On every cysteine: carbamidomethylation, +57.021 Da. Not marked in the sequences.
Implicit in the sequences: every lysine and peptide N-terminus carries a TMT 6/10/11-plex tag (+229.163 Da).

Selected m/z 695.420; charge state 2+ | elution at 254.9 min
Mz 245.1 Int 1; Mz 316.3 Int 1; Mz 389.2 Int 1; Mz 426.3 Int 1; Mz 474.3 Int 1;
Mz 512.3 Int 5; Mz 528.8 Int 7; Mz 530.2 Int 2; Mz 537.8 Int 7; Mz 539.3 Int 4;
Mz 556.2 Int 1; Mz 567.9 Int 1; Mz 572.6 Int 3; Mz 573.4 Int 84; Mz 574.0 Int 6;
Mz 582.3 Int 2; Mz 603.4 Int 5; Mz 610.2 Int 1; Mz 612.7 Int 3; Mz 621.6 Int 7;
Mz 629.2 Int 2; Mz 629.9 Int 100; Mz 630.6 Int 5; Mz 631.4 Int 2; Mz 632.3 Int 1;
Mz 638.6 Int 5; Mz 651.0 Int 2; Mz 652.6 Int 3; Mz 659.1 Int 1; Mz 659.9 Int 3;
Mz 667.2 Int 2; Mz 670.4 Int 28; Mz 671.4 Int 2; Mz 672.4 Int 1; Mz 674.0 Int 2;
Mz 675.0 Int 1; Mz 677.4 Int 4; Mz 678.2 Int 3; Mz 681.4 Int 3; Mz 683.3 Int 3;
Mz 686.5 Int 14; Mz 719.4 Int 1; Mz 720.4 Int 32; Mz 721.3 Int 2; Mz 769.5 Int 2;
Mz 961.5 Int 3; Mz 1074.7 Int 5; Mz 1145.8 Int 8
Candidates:
1. MIFVPGSIALL (very strong, 99%)
Mods: only the fixed ones; Elemental formula: C64[13C]4H113N12[15N]O15S; Intensity explained: 50%; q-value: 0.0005; Protein: Estradiol 17-beta-dehydrogenase 11 (Hsd17b11, Q6AYS8); Residues: 256-266; Taxon: Rattus norvegicus; Observed mass: 1388.825 Da; Cleavage: one end was not made by the enzyme
Peak identities: {"573.4": "y6", "603.4": "b3-H2O", "621.6": "b3", "670.4": "y7", "671.4": "y7 iso1", "686.5": "precursor-H2O++", "720.4": "b4", "721.3": "b4 iso1", "961.5": "b7", "1074.7": "b8", "1145.8": "b9"}

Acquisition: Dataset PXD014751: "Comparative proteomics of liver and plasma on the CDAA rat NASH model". Species of origin: Rattus norvegicus. Recorded for this sample: strain: Han Wistar (RjHan:WI); time: 12 weeks on diet; diet: CDAA and CSAA animals mixed in one TMT plex. Digestion: trypsin. Peptides were fragmented with CID and the spectra were recorded on Orbitrap Fusion Lumos. MS2 resolution: low (0.5 m/z tolerance).